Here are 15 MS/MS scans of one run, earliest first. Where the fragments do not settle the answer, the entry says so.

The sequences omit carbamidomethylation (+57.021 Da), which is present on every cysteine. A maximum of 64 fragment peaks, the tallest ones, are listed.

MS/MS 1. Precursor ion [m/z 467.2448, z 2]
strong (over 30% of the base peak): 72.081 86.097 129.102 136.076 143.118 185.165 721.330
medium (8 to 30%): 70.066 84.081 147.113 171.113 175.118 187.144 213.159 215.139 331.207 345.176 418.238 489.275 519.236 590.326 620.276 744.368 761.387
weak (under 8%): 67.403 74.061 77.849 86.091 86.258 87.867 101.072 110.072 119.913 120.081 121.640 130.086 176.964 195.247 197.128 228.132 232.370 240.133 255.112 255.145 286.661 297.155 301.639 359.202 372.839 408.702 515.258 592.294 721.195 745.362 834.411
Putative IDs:
1. VLTTCSPR, probability 0.99
Mods: only the fixed ones; Theoretical neutral mass: 932.4750 Da; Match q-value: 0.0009; Observed mass: 932.475 Da; Order taken from the database: S6-P7
Identified fragments:
immonium P	70.066
immonium V	72.081
immonium T	74.061
immonium L/I	86.097
y1	175.118
a2	185.165
internal-LT-28	187.144
internal-LT-18	197.128
b2	213.159
internal-LT	215.139
y2-17	255.145
y5-18^2	301.639
y3	359.202
y7-18^2	408.702
y4	519.236
y5	620.276
y6	721.330
y7	834.411
Another precursor seems to contribute: GLGNTASGVR (2+, m/z 466.25): b2 171.113, b3 228.132, y3 331.207, y4 418.238, y5 489.275, y6 590.326, y8 761.387

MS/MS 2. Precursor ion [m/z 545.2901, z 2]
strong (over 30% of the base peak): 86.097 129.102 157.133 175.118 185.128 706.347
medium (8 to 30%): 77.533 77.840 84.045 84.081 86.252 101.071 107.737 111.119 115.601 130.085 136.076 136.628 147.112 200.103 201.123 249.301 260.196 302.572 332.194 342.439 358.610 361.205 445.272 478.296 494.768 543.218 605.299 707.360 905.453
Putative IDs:
1. LAAQTCLGAGK, probability 0.99
Mods: only the fixed ones; Theoretical neutral mass: 1088.5648 Da; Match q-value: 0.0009; Observed mass: 1088.566 Da; Order taken from the database: L1-A2, A3-Q4, G8-G10
Identified fragments:
immonium Q-17	84.045
immonium K-17	84.081
immonium L/I	86.097
immonium Q	101.071
y1-18	129.102
y1-17	130.085
y1	147.112
a2	157.133
b2	185.128
internal-AQ	200.103
y4	332.194
y5	445.272
y6	605.299
y7	706.347
y9	905.453

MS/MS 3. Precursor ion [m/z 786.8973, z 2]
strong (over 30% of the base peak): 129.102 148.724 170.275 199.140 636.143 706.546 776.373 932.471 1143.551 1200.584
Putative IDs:
1. LSATGPNGVSNEEVAK, probability 0.90
Mods: none; Theoretical neutral mass: 1571.7791 Da; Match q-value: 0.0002; Observed mass: 1571.780 Da; Order taken from the database: L1-T4, P6-N7, G8-V9, S10-K16
Identified fragments:
y1-18	129.102
y7	776.373
y9	932.471
y11	1143.551
y12	1200.584

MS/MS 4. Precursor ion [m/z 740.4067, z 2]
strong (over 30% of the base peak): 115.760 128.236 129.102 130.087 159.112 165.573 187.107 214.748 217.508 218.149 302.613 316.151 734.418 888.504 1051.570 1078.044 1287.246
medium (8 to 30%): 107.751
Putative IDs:
1. SVELYKQTIAEAK, probability 0.90
Mods: none; Theoretical neutral mass: 1478.7981 Da; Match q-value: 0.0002; Observed mass: 1478.799 Da; Order taken from the database: S1-V2, K6-E11, A12-K13
Identified fragments:
y1-18	129.102
y1-17	130.087
a2	159.112
b2	187.107
y2	218.149
b3	316.151
y8	888.504
y9	1051.570

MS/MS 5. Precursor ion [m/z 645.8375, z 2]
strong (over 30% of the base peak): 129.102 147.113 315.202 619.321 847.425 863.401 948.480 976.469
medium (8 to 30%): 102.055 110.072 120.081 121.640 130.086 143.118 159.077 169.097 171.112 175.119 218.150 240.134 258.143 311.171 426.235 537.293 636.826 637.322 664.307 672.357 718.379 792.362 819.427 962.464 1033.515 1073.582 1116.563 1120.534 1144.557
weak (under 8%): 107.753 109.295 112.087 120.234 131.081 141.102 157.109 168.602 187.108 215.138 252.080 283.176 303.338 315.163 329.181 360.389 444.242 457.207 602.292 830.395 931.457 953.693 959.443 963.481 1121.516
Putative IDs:
1. RFSLDVEEPAK, probability 0.99
Mods: none; Theoretical neutral mass: 1289.6616 Da; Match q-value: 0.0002; Observed mass: 1289.660 Da; Order taken from the database: R1-D5
Identified fragments:
immonium E	102.055
immonium R-17	112.087
immonium F	120.081
y1-18	129.102
y1-17	130.086
internal-PA-28	141.102
y1	147.113
internal-PA	169.097
y2	218.150
y3	315.202
y4-18	426.235
y4	444.242
b5-17	602.292
b5	619.321
parent-18^2	636.826
parent-17^2	637.322
y6	672.357
b6	718.379
b7-17	830.395
b7	847.425
a8	948.480
b8-17	959.443
b8	976.469
y10-18	1116.563
b10	1144.557
Another precursor seems to contribute: GLSAVAQCESLR (2+, m/z 645.83): b2 171.112, y1 175.119, b3 258.143, b4 329.181, y5 664.307, y6 792.362, y7 863.401, y8 962.464, y10 1120.534

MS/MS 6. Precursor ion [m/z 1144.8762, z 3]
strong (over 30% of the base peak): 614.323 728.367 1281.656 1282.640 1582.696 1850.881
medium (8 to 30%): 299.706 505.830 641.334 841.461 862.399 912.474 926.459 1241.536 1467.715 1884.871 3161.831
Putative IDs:
1. AETHPPGTAPASSSYQPNATGEPGSQALNPNVER, probability 0.60
Observed mass: 3431.607 Da
Identified fragments:
y5	614.323
y12^2	641.334
y6	728.367
y7	841.461
b9	862.399
y8	912.474
y12	1281.656
y14	1467.715
b16	1582.696
y18	1850.881

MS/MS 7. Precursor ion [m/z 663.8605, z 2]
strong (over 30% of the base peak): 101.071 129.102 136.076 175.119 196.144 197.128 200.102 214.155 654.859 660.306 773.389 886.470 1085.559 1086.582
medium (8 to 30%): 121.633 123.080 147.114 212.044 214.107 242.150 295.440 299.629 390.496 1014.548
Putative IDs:
1. QIAQILQENGGR, probability 0.99
Mods: none; Theoretical neutral mass: 1325.7052 Da; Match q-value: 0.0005; Observed mass: 1325.706 Da; Order taken from the database: Q1-I2, A3-Q4, Q7-G11
Identified fragments:
a1	101.071
y1	175.119
internal-AQ	200.102
a2	214.155
b2	242.150
parent-18^2	654.859
y6	660.306
y7	773.389
y8	886.470
y10	1085.559

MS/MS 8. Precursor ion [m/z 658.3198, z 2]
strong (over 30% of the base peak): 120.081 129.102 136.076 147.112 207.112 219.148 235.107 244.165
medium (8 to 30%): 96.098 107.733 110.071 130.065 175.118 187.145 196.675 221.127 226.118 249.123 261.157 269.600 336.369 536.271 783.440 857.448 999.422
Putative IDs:
1. AYANNFVYEPK, probability 0.90
Mods: none; Theoretical neutral mass: 1314.6245 Da; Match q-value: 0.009; Observed mass: 1314.625 Da; Order taken from the database: A1-Y2, A3-V7, Y8-E9
Identified fragments:
immonium F	120.081
y1-18	129.102
immonium Y	136.076
y1	147.112
a2	207.112
b2	235.107
y2	244.165
y4	536.271

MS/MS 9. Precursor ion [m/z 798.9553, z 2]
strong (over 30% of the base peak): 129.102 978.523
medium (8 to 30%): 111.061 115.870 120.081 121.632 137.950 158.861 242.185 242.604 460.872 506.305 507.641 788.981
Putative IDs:
1. LKYTIPSVIYQSGK, probability 0.60
Observed mass: 1595.896 Da
Identified fragments:
y1-18	129.102
b2	242.185
b4	506.305
y9	978.523

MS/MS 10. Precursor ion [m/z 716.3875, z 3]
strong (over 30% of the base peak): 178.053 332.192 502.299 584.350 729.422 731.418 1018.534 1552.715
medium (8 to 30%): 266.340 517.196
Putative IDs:
1. RSQLVFGTEAETVQVAVGQK, probability 0.90
Mods: none; Theoretical neutral mass: 2146.1382 Da; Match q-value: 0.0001; Observed mass: 2146.141 Da; Order taken from the database: R1-V5, G7-E9, A10-V13, Q14-V15, A16-V17, G18-K20
Identified fragments:
y3	332.192
y5	502.299
b5	584.350
y7	729.422
b6	731.418
b9	1018.534

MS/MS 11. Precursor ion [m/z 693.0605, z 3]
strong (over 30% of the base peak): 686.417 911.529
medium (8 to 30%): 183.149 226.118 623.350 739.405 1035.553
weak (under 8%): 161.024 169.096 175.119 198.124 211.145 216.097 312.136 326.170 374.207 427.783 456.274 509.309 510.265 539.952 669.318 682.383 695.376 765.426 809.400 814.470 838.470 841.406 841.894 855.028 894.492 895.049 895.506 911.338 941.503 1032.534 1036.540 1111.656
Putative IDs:
1. SNKPAAIGVGASLPQPTISLR, probability 0.90
Mods: none; Theoretical neutral mass: 2076.1691 Da; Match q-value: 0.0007; Observed mass: 2076.160 Da; Order taken from the database: S1-I7, S12-L13, P16-L20
Identified fragments:
internal-PA	169.096
y1	175.119
internal-LP-28	183.149
internal-PQ-28	198.124
internal-LP	211.145
internal-GAS	216.097
internal-PQ	226.118
y8^2	456.274
internal-PAAIGV	509.309
b14-18^2	623.350
b7	682.383
y6	686.417
b8	739.405
y7	814.470
b9	838.470
y8-17	894.492
b10	895.506
y8	911.529
b12-18	1035.553
b12-17	1036.540
y10	1111.656

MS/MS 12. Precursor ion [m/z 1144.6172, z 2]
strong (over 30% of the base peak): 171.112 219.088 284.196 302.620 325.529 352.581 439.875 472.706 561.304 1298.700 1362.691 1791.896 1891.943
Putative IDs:
1. VALITGGGSGIGLM[+15.9949]ATQALATNGAK, probability 0.60
Observed mass: 2287.220 Da
Identified fragments:
b2	171.112
b3	284.196
y6	561.304
y14-64	1298.700
y14	1362.691
y21	1891.943

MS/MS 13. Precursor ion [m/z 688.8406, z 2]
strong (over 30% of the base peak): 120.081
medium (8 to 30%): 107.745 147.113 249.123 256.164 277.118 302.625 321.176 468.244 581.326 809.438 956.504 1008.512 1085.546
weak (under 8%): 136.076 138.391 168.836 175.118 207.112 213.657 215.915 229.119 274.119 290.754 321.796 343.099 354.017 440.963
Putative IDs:
1. GSFEFDILFSSK, probability 0.99
Mods: none; Theoretical neutral mass: 1375.6660 Da; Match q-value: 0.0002; Observed mass: 1375.667 Da; Order taken from the database: G1-F3, D6-I7
Identified fragments:
immonium F	120.081
y1	147.113
internal-DI	229.119
internal-FE-28	249.123
b3-18	274.119
internal-FE	277.118
y3	321.176
y4	468.244
y5	581.326
y7	809.438
y8	956.504
y9	1085.546

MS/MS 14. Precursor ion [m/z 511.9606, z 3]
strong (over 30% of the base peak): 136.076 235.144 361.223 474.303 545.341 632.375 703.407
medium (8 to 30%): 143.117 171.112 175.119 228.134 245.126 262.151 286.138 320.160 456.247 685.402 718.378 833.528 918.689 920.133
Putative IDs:
1. YVGLGLDIASALVSR, probability 0.99
Mods: none; Theoretical neutral mass: 1532.8562 Da; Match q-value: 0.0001; Observed mass: 1532.860 Da; Order taken from the database: Y1-G3, L4-D7
Identified fragments:
immonium Y	136.076
internal-GL-28	143.117
internal-GL	171.112
y1	175.119
internal-GLG	228.134
a2	235.144
b2-18	245.126
y2	262.151
internal-GLD	286.138
b3	320.160
y3	361.223
y4	474.303
y5	545.341
y6	632.375
y7-18	685.402
y7	703.407
b7	718.378

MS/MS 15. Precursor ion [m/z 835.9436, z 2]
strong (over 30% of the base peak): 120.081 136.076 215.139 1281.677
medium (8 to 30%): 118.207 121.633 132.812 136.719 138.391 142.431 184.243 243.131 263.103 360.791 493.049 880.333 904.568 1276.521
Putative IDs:
1. EIFDFDLIRDFLK, probability 0.90
Mods: none; Theoretical neutral mass: 1669.8716 Da; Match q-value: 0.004; Observed mass: 1669.873 Da; Order taken from the database: E1-I2, D4-D6, L7-K13
Identified fragments:
immonium F	120.081
a2	215.139
b2	243.131
internal-FD	263.103
y7	904.568
y10	1281.677

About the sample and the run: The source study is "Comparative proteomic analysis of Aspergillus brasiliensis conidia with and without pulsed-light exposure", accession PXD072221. The sample material stems from Aspergillus brasiliensis CBS 101740. Proteins briefly migrated in SDS-PAGE, excised as a single band, cysteines alkylated, trypsin digested; label-free LC-MS/MS on a Q Exactive HF. Recorded for this sample: strain: CBS 101740; material: conidia; treatment: pulsed light; dose: 1.24 J/cm2. Cleavage enzyme: trypsin. The instrument used was Q Exactive HF.